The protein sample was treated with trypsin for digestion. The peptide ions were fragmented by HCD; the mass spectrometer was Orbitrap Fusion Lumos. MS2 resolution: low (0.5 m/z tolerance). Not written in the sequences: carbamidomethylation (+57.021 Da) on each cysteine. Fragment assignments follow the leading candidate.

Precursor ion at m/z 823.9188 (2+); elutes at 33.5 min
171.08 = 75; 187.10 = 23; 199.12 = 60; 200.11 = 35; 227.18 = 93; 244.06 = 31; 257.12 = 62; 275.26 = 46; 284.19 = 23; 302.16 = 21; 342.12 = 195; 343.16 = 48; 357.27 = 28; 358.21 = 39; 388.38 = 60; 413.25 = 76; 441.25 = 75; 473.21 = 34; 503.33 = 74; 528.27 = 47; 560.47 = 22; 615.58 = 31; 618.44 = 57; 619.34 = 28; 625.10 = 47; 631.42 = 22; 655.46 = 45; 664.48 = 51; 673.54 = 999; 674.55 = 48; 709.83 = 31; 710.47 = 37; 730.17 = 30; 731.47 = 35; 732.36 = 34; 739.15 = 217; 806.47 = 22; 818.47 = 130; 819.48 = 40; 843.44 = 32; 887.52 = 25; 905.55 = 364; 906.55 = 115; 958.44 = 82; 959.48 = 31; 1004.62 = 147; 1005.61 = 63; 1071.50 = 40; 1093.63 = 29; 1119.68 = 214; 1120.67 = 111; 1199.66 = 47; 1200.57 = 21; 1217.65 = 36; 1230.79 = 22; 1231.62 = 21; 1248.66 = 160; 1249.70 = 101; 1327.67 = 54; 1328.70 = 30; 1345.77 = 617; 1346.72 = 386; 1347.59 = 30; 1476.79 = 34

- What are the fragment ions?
  275.26  y2
388.38  y3
503.33  y4
618.44  y5
731.47  y6
818.47  y7
905.55  y8
1004.62  y9
1119.68  y10
560.47  y10^2
1248.66  y11
1345.77  y12
673.54  y12^2
1476.79  y13
739.15  y13^2
171.08  b2
302.16  b3
528.27  b5
887.52  y8-18
1230.79  y11-18
1327.67  y12-18
284.19  b3-18
619.34  y5 13C
819.48  y7 13C
906.55  y8 13C
1005.61  y9 13C
1120.67  y10 13C
1249.70  y11 13C
1346.72  y12 13C

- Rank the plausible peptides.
  GLMPEDVSSLDDLKK
Probability correct: 99%

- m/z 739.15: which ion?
  m/z: 739.15 | Ion: y13^2 | Description: the last 13 residues (MPEDVSSLDDLKK), charge 2+

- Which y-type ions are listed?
  y2, y3, y4, y5, y6, y7, y8, y9, y10, y11, y12 and y13.

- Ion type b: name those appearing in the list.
  b2, b3 and b5.